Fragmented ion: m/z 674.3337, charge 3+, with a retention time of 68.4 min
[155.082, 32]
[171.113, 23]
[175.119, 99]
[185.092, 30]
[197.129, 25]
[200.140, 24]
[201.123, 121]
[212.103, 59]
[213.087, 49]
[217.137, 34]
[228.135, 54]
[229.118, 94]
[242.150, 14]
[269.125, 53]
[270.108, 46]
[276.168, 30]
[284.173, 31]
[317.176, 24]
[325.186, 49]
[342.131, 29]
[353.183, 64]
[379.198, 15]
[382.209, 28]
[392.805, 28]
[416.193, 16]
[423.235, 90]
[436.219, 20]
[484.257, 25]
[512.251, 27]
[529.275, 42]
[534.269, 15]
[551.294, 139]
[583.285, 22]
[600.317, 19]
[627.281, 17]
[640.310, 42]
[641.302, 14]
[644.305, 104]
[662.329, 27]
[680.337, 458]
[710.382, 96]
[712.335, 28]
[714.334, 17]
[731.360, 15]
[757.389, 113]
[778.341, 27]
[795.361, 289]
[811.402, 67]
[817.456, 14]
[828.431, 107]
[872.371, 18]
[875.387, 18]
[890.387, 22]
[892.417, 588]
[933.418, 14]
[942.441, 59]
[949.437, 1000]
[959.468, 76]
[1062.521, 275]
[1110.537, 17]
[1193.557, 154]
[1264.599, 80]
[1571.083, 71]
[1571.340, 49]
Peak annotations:
- 175.12: y1
- 276.17: y2
- 423.24: y3
- 551.29: y4
- 680.34: y5
- 795.36: y6
- 892.42: y7
- 949.44: y8
- 1062.52: y9
- 1193.56: y10
- 1264.60: y11
- 229.12: b2
- 644.31: b6
- 757.39: b7
- 828.43: b8
- 959.47: b9
- 534.27: y4-NH3
- 662.33: y5-H2O
- 778.34: y6-NH3
- 875.39: y7-NH3
- 512.25: b5-H2O
- 627.28: b6-NH3
- 811.40: b8-NH3
- 942.44: b9-NH3
- 201.12: a2
- 155.08: internal-GP
- 171.11: internal-LG
- 185.09: internal-PD-CO
- 200.14: internal-NL-CO
- 212.10: internal-PN
- 213.09: internal-PD
- 228.14: internal-NL
- 269.13: internal-GPN
- 270.11: internal-GPD
- 325.19: internal-PNL
- 342.13: internal-PDE
- 382.21: internal-GPNL
- 416.19: internal-FGPN
Peptide: VEFGPNLAMLGPDEQFTR
Probability correct: 99%
Alternative assignments: n/a
Mods: none
Calculated mass: 2019.9724 Da
Precursor error: +3.4 ppm
Intensity explained: 85%
Bonds covered: 13 of 17
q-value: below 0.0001
Neutral mass: 2019.979 Da

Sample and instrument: organism=Schistosoma mansoni. Sample details: material: esophageal fragment; time: adult, 45 days after mouse infection. For digestion, trypsin was used.